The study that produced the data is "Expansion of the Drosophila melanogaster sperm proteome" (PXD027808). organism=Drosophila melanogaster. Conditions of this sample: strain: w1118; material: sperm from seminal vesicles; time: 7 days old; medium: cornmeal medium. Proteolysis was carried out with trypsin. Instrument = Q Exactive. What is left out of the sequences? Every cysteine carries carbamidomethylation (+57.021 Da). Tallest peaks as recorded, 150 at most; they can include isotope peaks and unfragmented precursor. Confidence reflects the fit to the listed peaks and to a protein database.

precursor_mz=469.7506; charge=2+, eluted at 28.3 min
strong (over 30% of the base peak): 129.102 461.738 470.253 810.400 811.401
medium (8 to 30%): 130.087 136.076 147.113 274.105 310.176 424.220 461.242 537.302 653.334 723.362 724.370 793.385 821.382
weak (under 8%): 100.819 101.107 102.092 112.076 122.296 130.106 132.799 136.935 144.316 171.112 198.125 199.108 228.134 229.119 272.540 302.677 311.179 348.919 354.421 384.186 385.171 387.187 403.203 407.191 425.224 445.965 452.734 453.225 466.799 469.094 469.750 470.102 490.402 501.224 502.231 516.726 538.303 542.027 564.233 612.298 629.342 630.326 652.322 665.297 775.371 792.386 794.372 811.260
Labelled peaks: 147.11 = y1, 310.18 = y2, 424.22 = y3, 537.30 = y4, 652.32 = y5, 723.36 = y6, 810.40 = y7, 792.39 = b7, 129.10 = y1-H2O, 130.09 = y1-NH3, 407.19 = y3-NH3, 198.13 = b2-H2O, 199.11 = b2-NH3, 384.19 = b4-H2O, 385.17 = b4-NH3, 612.30 = b6-NH3, 775.37 = b7-NH3, 101.11 = a1, 461.24 = prec-NH3++, 469.75 = prec++, 274.11 = int(SAD), 387.19 = int(SADL), 136.08 = Y immonium, 130.11 = y1-H2O isotope, 311.18 = y2 isotope, 425.22 = y3 isotope, 538.30 = y4 isotope
Candidates, best first:
- KSADLNYK (prob. 99%)
Modifications: none
Formula: C41H67N11O14
Mass error: -0.3 ppm
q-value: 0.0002
From protein: MIP05510p (CG12973, Q9VP43)
Location: 353-360
Organism: Drosophila melanogaster
Precursor neutral mass: 937.487 Da